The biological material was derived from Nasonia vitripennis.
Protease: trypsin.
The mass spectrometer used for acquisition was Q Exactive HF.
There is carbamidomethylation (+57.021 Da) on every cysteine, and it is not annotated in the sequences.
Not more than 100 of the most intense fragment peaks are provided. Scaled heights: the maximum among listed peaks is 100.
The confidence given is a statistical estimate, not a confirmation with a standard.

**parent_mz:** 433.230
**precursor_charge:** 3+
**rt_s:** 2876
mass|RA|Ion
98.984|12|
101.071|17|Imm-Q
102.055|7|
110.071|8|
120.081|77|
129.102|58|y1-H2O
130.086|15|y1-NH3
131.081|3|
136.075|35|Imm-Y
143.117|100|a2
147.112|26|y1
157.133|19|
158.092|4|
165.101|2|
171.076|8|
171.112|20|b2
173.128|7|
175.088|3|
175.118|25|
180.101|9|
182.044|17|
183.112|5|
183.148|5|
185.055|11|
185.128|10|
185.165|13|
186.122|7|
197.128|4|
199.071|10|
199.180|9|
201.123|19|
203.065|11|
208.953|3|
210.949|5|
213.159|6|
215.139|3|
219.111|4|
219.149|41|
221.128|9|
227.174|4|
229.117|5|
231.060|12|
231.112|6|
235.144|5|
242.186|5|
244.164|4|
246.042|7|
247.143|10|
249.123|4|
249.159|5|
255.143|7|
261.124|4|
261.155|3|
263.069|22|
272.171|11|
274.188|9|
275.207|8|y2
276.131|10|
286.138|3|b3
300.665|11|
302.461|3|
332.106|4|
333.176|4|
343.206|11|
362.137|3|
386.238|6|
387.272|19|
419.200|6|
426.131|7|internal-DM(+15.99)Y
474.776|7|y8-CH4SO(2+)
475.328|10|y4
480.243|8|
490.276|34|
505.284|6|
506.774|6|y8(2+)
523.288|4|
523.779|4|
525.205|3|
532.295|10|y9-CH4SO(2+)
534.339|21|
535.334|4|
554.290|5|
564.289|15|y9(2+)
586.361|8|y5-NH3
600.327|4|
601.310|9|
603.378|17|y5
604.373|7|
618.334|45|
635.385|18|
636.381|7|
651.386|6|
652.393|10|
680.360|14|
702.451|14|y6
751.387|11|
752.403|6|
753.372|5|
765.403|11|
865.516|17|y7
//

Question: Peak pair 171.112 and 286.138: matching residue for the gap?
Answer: With a residue mass of 115.027, aspartate (D) matches the gap of 115.026.

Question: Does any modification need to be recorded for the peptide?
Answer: Yes, namely oxidation on M4.

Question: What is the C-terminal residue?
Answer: K (lysine).

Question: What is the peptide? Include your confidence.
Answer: GLDM(+15.99)YVQSLKK
Confidence in the match: 0.90
Probable co-eluting peptide: DDTFIVR, 2+, precursor 433.22. Ions: y1 175.118, b2 231.060, y2 274.188, b3 332.106, y3 387.272, y4 534.339, y5 635.385